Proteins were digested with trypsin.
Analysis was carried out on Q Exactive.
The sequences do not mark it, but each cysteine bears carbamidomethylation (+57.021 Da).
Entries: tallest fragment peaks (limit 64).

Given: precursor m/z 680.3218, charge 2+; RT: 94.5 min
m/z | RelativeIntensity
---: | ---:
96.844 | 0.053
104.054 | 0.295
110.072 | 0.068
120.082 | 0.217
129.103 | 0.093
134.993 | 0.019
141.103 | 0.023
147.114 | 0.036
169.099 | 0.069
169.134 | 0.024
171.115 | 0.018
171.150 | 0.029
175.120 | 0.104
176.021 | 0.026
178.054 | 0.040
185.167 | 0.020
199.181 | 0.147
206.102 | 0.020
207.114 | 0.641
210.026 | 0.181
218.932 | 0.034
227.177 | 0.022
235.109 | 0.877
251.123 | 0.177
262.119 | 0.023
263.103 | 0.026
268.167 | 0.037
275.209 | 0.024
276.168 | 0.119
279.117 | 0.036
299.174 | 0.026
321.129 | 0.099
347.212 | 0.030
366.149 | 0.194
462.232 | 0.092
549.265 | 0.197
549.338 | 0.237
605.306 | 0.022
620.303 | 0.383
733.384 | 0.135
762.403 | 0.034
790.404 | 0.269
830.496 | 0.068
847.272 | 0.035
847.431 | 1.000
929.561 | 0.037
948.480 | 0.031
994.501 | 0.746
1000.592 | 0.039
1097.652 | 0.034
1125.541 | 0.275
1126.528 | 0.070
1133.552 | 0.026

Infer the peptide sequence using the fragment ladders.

Precursor m/z = 680.3218, charge = 2+, neutral mass = 1358.629 Da.

Reading from the C-terminal end, the y series starts at water plus a proton (19.018):
y1 175.120: +156.102 = R
y2 276.168: +101.048 = T
y ion 462.232: +186.064 = a gap that fits W, or A + D, or E + G (order open)
y ion 549.265: +87.033 = S
y ion 620.303: +71.038 = A
y ion 733.384: +113.081 = L/I
y ion 790.404: +57.020 = G
y ion 847.431: +57.027 = G
y ion 994.501: +147.070 = F
y ion 1125.541: +131.040 = M
Beyond the last y ion, up to the whole peptide (MH+): 234.10 = a gap that fits A + Y, or F + S, or H + P (order open)

Start at 1.007 (a proton) and follow the b series from the N-terminus:
b2 235.109: +234.102 = a gap that fits A + Y, or F + S, or H + P (order open)
b3 366.149: +131.040 = M

Partial sequence: [234.102 Da]MFGGLAS[186.064 Da]TR. Leu and Ile weigh the same, so both are written L.

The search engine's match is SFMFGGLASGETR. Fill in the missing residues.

234.102 = SF (calculated 234.100)
186.064 = GE (calculated 186.064)
Calculated mass 1358.629 Da; observed 1358.629 Da.

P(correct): 99%
Annotation: 104.054: immonium M, 120.082: immonium F, 171.115: internal GL, 175.120: y1, 207.114: a2, 235.109: b2, 251.123: internal FM-CO, 262.119: internal FGG, 276.168: y2, 279.117: internal FM, 299.174: internal GGLA, 366.149: b3, 462.232: y4, 549.265: y5, 620.303: y6, 733.384: y7, 790.404: y8, 847.431: y9, 994.501: y10, 1125.541: y11